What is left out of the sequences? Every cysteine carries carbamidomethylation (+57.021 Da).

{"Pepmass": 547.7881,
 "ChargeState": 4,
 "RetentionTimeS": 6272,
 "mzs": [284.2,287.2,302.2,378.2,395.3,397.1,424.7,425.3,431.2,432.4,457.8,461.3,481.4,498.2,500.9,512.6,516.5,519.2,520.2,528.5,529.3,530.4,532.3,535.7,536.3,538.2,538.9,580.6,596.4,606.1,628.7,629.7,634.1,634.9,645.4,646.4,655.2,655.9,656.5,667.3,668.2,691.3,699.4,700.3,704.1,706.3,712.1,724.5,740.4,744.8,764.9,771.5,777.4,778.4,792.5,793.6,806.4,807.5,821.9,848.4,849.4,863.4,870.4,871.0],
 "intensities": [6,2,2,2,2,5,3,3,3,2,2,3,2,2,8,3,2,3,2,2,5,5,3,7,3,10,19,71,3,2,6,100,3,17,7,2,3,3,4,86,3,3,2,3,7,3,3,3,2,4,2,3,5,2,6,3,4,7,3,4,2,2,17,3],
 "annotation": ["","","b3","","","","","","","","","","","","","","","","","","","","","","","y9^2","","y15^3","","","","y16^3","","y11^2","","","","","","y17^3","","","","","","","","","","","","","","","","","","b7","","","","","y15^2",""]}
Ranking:
- STIFPNFIGHTFAVYDGR(+10.01)K(+8.01), 99%
Formula: C90[13C]12H148N20[15N]6O27 | Theoretical neutral mass: 2187.1232 Da | Share of listed intensity explained: 61% | Bond coverage: 6 of 18 | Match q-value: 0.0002 | Protein match: Small ribosomal subunit protein uS19 (rpsS, A6QJ88) | Location: 38-56 | Species: Staphylococcus aureus | Measured neutral mass: 2187.123 Da | Residues the ladder does not order: S1-T2, P5-F7, G9-H10, T11-K19

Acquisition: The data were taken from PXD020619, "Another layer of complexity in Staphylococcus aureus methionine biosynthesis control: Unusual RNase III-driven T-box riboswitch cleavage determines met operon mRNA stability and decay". Sample from Staphylococcus aureus subsp. aureus str. Newman. enzyme=trypsin. Tandem mass spectra were obtained by CID. MS2 resolution: low (0.5 m/z tolerance).